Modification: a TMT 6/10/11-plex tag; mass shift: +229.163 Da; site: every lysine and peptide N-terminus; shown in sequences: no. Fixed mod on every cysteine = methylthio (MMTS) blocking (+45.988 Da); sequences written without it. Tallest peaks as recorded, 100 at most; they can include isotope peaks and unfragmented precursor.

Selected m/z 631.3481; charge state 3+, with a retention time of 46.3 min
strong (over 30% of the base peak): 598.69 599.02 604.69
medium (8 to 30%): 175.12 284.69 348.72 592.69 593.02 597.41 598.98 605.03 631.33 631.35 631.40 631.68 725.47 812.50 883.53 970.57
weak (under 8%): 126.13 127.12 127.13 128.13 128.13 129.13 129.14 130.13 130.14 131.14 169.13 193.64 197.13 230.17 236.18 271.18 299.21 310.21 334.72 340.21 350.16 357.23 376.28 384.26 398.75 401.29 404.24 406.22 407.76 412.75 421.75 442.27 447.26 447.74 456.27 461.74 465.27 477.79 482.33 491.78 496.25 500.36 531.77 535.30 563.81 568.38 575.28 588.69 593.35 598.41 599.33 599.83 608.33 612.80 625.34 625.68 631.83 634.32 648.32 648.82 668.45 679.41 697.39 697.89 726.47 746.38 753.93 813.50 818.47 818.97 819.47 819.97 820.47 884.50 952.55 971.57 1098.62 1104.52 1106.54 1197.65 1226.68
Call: RLS[Phospho]QQSASGAPVLLR (0.99)
Modifications: phosphorylation on S3
Calculated monoisotopic mass: 1891.0244 Da
Precursor mass error: -1.0 ppm
Matched intensity: 68%
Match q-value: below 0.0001
Protein: Persulfide dioxygenase ETHE1, mitochondrial (Ethe1, Q9DCM0)
Neutral mass: 1891.022 Da
Marked peaks: precursor-H3PO4+++ 598.69, precursor-H3PO4+++ 13C 599.02, y8 812.50, y5 597.41, y10 970.57, b3-H3PO4++ 284.69, precursor+++ 13C 631.68, y9 883.53, precursor+++ 631.35, y7 725.47, b4-H3PO4++ 348.72, y1 175.12, b10-H3PO4++ 599.33, b10++ 648.32, b12-H3PO4++ 697.39, b5-H3PO4++ 412.75, tag ion 230.17, b9-H3PO4++ 563.81, b6-H3PO4++ 456.27, b6-H2O++ 496.25, b5++ 461.74, precursor-H2O+++ 625.34, precursor-H2O+++ 13C 625.68, reporter ion 129.14, reporter ion 130.14, y6++ 334.72, reporter ion 131.14, reporter ion 128.13, y11 1098.62, y12 1226.68, reporter ion 129.13, reporter ion 130.13, y9++ 442.27, b7-H3PO4++ 491.78, reporter ion 126.13, y5++ 299.21, y8 13C 813.50, reporter ion 128.13, y10 13C 971.57, reporter ion 127.13, b3-H3PO4 568.38, b12++ 746.38, b1++ 193.64, b8-H3PO4++ 535.30, reporter ion 127.12, y6 668.45, b13-H3PO4++ 753.93, b10-H3PO4++ 13C 599.83, y3 401.29, y2-NH3 271.18, y5 13C 598.41, y7 13C 726.47, y10-H2O 952.55, b9++ 612.80, int PVL 310.21, y3-NH3 384.26, b8-H2O++ 575.28, b12-H3PO4++ 13C 697.89, b10-H3PO4 1197.65, b10++ 13C 648.82, int PV 197.13, int PV-CO 169.13, b2-NH3 482.33, b7-H2O++ 531.77, y4 500.36

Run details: The sample was prepared from Mus musculus. Sample conditions: strain: C57BL/6J; material: quadriceps muscle; extract: TiO2 phosphopeptide enrichment (acetyl-lysine flow-through); sex: female; mixed groups: young, aged, aged + Corylin, pooled reference. Enzymatic digestion was performed using trypsin. The measurements were made on Orbitrap Fusion Lumos.